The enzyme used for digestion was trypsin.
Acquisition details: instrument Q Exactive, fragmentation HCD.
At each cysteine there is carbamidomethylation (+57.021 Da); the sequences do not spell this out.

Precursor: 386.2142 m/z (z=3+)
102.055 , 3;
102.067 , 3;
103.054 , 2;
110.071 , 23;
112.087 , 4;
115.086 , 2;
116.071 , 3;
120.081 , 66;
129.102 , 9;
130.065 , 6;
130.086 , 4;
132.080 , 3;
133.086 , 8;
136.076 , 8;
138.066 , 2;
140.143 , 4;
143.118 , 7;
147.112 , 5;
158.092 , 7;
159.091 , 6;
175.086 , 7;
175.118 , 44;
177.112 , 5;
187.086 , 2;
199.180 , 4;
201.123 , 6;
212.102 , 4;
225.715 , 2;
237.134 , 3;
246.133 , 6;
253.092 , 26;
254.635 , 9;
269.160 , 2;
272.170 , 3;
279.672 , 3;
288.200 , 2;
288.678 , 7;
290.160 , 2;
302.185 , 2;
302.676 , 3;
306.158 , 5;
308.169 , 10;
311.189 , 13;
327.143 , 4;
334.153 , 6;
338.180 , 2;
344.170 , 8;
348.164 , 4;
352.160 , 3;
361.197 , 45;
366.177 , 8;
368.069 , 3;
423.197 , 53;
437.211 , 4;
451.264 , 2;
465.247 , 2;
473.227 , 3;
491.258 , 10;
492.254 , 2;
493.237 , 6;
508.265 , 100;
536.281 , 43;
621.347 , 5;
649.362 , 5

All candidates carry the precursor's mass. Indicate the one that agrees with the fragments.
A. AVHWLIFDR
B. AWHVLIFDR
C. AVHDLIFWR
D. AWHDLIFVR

Answer: C (AVHDLIFWR). Totals of matched b and y ions: 3 for A, 2 for B, 10 for C and 1 for D.

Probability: 0.99
Fragment ions:
- Imm-H, 110.071
- Imm-R-17, 112.087
- Imm-F, 120.081
- a2, 143.118
- y1-17, 158.092
- Imm-W, 159.091
- y1, 175.118
- b4^2+, 212.102
- internal VH, 237.134
- internal HD, 253.092
- y3^2+, 254.635
- b3-18, 290.160
- internal FW-28, 306.158
- b3, 308.169
- internal FW, 334.153
- y2-17, 344.170
- internal VHD, 352.160
- y2, 361.197
- internal HDL, 366.177
- b4, 423.197
- internal VHDL, 465.247
- y3, 508.265
- b5, 536.281
- y4, 621.347
- b6, 649.362